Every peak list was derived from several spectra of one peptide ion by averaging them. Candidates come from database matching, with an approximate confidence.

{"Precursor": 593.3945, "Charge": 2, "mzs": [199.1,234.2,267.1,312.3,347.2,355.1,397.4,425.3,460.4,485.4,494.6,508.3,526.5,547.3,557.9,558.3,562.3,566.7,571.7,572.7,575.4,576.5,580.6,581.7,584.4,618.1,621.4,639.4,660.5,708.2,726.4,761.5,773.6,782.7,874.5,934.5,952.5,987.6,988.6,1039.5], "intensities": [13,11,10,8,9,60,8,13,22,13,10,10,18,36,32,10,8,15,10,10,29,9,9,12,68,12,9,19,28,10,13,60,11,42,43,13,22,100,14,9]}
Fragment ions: 234.2 is y2 +SK, 347.2 is y3 +L, 460.4 is y4 +L, 547.3 is y5 +S, 660.5 is y6 +L, 761.5 is y7 +T, 874.5 is y8 +L, 987.6 is y9 +L, 199.1 is b2 +VV, 312.3 is b3 +L, 425.3 is b4 +L, 639.4 is b6 +TL, 726.4 is b7 +S, 952.5 is b9 +LL, 1039.5 is b10 +S, 485.4 is y9-18^2+, 508.3 is b5-18, 621.4 is b6-18, 934.5 is b9-18, 584.4 is precursor-18^2+, 988.6 is y9 isotope
Interpretation: VVLLTLSLLSK - 0.99
Matched intensity: 62%; Backbone bonds with an ion: 9 of 10; Source protein: Mitochondrial 15S rRNA processing factor ppr3 (ppr3, O42955); Species: Schizosaccharomyces pombe

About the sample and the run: This sample is of Schizosaccharomyces pombe origin. The peptide ions were fragmented by CID. Expect fragment mass errors of up to 0.5 m/z.